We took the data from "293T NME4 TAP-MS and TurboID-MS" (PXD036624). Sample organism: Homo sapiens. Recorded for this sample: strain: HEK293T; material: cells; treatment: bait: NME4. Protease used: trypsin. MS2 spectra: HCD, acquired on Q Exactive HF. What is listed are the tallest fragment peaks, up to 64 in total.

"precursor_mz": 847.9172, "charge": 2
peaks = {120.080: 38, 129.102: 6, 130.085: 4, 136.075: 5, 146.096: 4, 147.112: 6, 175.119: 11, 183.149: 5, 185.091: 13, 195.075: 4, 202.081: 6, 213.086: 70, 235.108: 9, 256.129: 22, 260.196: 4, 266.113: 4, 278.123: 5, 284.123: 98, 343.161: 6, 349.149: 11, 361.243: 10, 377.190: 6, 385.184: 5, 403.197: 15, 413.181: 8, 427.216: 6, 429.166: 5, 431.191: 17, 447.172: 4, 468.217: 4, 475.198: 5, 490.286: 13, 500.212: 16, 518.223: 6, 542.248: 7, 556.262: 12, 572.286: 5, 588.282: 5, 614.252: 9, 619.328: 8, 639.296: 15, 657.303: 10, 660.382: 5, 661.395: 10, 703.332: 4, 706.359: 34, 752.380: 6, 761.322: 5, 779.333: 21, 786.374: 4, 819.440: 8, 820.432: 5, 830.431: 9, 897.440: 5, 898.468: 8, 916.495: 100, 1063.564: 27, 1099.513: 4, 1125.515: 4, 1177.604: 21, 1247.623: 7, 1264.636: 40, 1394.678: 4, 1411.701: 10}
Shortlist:
1. [+26.0157]-EGAFSNFPISEETIK [85%]
Modified residues: an acetaldehyde adduct on the N-terminus | Calculated monoisotopic mass: 1693.8199 Da | Observed mass: 1693.820 Da
Labelled peaks: 147.11 y1 | 260.20 y2 | 361.24 y3 | 490.29 y4 | 619.33 y5 | 706.36 y6 | 819.44 y7 | 916.50 y8 | 1063.56 y9 | 1177.60 y10 | 1264.64 y11 | 1411.70 y12 | 213.09 b2 | 284.12 b3 | 431.19 b4 | 518.22 b5 | 779.33 b7 | 129.10 y1-H2O | 130.09 y1-NH3 | 1394.68 y12-NH3 | 195.08 b2-H2O | 266.11 b3-H2O | 413.18 b4-H2O | 500.21 b5-H2O | 614.25 b6-H2O | 761.32 b7-H2O | 185.09 a2 | 256.13 a3 | 403.20 a4 | 202.08 internal SN | 235.11 internal FS | 349.15 internal FSN | 427.22 internal PISE | 447.17 internal SEET | 556.26 internal PISEE | 657.30 internal PISEET | 120.08 imm F